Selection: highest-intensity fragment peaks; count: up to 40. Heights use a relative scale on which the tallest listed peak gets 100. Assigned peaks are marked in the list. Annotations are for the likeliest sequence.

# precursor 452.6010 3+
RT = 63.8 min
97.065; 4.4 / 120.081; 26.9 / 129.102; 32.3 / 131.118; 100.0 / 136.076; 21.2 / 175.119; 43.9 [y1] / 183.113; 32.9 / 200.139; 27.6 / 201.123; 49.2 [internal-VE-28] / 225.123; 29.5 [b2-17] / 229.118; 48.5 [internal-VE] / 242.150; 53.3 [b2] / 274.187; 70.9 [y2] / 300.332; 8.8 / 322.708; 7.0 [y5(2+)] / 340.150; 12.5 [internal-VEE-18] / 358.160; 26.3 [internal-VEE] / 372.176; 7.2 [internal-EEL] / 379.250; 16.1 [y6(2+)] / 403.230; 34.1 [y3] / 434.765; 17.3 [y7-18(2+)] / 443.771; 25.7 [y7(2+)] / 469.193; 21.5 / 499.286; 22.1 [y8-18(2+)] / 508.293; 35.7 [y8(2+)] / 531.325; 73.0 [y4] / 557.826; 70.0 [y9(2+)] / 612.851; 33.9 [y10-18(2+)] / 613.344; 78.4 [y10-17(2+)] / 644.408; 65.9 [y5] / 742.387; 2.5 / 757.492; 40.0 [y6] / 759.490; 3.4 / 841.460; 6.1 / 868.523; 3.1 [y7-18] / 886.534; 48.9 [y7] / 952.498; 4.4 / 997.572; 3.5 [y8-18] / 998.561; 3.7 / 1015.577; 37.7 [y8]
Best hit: LQVEELLKEVR (confidence 0.99)
Elemental formula: C60H106N16O19
Bond coverage: 9 of 10
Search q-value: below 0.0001
From protein: Nucleolar protein 6 (Nol6, Q8R5K4)
Protein's organism: Mus musculus

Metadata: Sample: Mus musculus. Sample conditions: material: nuclear extract; extract: GFP-trap immunoprecipitate. Enzyme: trypsin. Fragment spectra were generated by HCD and measured on Q Exactive HF-X.